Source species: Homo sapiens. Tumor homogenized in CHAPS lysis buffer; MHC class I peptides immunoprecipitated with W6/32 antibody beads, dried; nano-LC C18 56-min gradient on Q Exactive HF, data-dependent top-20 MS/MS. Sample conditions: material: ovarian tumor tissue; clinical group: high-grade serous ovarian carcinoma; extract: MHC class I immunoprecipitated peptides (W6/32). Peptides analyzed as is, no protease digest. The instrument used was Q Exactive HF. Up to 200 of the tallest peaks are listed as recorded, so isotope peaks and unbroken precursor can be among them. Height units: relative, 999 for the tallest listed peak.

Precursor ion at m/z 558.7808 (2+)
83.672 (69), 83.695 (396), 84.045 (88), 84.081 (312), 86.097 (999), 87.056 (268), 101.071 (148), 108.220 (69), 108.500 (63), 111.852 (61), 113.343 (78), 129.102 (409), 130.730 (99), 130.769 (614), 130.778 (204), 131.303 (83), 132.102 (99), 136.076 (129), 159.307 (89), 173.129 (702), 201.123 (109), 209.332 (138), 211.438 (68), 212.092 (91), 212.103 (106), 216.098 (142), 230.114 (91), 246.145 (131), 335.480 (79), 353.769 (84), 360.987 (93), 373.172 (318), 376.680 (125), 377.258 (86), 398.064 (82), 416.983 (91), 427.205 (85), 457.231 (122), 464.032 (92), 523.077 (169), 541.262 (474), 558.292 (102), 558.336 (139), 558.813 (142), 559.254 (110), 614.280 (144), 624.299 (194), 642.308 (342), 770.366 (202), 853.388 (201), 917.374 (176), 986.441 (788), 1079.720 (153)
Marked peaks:
84.045  immonium E-H2O
84.081  immonium K-NH3
86.097  immonium L/I
87.056  immonium N
101.071  immonium Q
132.102  y1
246.145  y2
373.172  b3
376.680  b7-H2O++
427.205  b8-H2O++
541.262  b5
624.299  b6-H2O
642.308  b6
770.366  b7
Peptide call: KEDPATQTNL
Confidence in the match: 0.99
Next best: n/a
Monoisotopic mass: 1115.5459 Da | Intensity explained: 36% | Bond coverage: 6 of 9 | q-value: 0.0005 | Protein: Putative divalent cation/proton antiporter TMEM165 (TMEM165, Q9HC07) | Protein positions: 82-91 | Organism: Homo sapiens | Order taken from the database: K1-D3, P4-A5